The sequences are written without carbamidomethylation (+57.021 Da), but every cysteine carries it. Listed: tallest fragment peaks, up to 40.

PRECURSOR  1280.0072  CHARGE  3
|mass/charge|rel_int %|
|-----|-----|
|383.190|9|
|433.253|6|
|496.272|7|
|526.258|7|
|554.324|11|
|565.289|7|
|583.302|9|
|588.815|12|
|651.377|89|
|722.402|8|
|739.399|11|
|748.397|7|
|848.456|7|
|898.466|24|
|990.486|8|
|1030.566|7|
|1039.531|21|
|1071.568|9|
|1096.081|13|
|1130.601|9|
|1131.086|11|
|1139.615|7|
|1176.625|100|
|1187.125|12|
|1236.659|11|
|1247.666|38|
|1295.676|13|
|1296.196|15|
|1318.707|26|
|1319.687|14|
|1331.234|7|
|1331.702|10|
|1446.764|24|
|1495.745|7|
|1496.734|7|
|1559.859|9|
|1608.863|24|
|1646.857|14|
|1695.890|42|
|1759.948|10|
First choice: YRLPPGVDPAAVTSALSPEGVLSIQAAPASAQAPPPAAAK at M+1 - good, 90%
Chemical formula: C172H278N46O53
Bonds covered: 16 of 39
Fragment annotation: internal VDPA = 383.190 | b3 = 433.253 | internal PEGVL = 496.272 | internal PASAQA = 526.258 | y6 = 554.324 | internal PEGVLS = 583.302 | y13^2+ = 588.815 | y7 = 651.377 | y8 = 722.402 | b15-H2O^2+ = 739.399 | b15^2+ = 748.397 | b17^2+ = 848.456 | b8 = 898.466 | b21^2+ = 1039.531 | y23^2+ = 1071.568 | b22^2+ = 1096.081 | b23-H2O^2+ = 1130.601 | b23-NH3^2+ = 1131.086 | b23^2+ = 1139.615 | y13 = 1176.625 | b24-H2O^2+ = 1187.125 | b12 = 1236.659 | y14 = 1247.666 | b26^2+ = 1295.676 | y15 = 1318.707 | b13-H2O = 1319.687 | y16 = 1446.764 | y17 = 1559.859 | b16 = 1608.863 | y18 = 1646.857 | b17 = 1695.890 | y19 = 1759.948

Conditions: The analysed material came from Homo sapiens. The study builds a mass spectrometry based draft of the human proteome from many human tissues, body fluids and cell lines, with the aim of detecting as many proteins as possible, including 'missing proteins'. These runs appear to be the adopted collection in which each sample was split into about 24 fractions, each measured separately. Enzyme: trypsin. Acquired with HCD fragmentation.